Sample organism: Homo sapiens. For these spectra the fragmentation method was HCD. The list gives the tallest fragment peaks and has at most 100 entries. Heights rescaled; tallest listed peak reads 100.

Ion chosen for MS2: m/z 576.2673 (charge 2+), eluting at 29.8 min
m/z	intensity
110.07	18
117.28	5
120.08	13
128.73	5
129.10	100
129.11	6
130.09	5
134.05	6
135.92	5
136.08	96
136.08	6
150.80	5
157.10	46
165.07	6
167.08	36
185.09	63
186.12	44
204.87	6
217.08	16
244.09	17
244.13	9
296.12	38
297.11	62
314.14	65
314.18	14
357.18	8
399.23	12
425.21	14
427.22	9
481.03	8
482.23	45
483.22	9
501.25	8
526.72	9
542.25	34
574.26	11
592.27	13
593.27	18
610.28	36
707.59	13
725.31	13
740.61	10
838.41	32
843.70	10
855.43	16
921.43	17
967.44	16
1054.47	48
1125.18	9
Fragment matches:
- 134.05: y1
- 297.11: y2
- 425.21: y3
- 482.23: y4
- 610.28: y5
- 725.31: y6
- 838.41: y7
- 967.44: y8
- 1054.47: y9
- 185.09: b2
- 314.14: b3
- 427.22: b4
- 542.25: b5
- 855.43: b8
- 592.27: y5-H2O
- 593.27: y5-NH3
- 167.08: b2-H2O
- 296.12: b3-H2O
- 157.10: a2
- 399.23: a4
- 186.12: internal-GK
- 217.08: internal-SE
- 244.09: internal-DQ
- 357.18: internal-LDQ
- 136.08: Imm-Y
Best match: PSELDQGKYD (prob. 0.99)
Calculated mass: 1150.5142 Da | Precursor mass error: +5.0 ppm | Matched intensity: 72%